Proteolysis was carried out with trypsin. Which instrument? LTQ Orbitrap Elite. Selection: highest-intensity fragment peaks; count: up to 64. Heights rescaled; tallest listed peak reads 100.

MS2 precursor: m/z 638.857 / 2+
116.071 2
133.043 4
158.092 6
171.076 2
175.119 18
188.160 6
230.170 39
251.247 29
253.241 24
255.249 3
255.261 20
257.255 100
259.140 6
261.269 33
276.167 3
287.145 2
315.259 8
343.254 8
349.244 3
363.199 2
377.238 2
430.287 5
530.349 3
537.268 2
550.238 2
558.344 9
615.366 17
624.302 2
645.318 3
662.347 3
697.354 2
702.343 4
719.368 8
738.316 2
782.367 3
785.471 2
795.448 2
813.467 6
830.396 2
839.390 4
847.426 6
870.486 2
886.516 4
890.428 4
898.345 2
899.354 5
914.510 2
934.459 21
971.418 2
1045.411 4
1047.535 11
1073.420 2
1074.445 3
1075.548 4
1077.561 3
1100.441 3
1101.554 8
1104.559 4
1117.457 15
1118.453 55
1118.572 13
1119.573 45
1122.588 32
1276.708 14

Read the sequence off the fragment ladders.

The neutral mass is 1275.699 Da for the 2+ precursor at m/z 638.857.

y-ion series, C-terminus onward, starting at 19.018 (water plus a proton):
y1 175.119: +156.101 = R
y2 276.167: +101.048 = T
y3 363.199: +87.032 = S
y? 662.347: +299.148 = a gap that may be L/I + W (this step gives no order)
y? 719.368: +57.021 = G
y? 847.426: +128.058 = Q
y? 934.459: +87.033 = S
Difference between MH+ and the last y ion: 342.25 = L/I with the terminal +229.16

b ions: N-terminus first, starting mass one proton (1.007):
b1 343.254: +342.247 = L/I with the terminal +229.16
b2 430.287: +87.033 = S
b3 558.344: +128.057 = Q
b4 615.366: +57.022 = G
b6 813.467: +198.101 = a gap that may be P + T (this step gives no order)
b7 914.510: +101.043 = T
Taking water and the last b ion from MH+ leaves 344.19 = residues left unassigned

Result: [TMT6plex]-LSQG[198.101 Da]TSTR, incomplete where a mass is shown. L is written for L/I.

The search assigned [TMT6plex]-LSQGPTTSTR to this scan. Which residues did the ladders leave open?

PT weighs 198.100, for the gap of 198.101.
Its calculated mass is 1275.699 Da, and the precursor gives 1275.699.

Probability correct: 99%
Assignments: 158.09 = y1-NH3; 175.12 = y1; 230.17 = intact tag; 259.14 = y2-NH3; 276.17 = y2; 315.26 = a1; 343.25 = b1; 363.20 = y3; 430.29 = b2; 530.35 = a3; 558.34 = b3; 615.37 = b4; 645.32 = y6-NH3; 662.35 = y6; 702.34 = y7-NH3; 719.37 = y7; 785.47 = a6; 813.47 = b6; 830.40 = y8-NH3; 847.43 = y8; 886.52 = a7; 914.51 = b7; 934.46 = y9; 1276.71 = p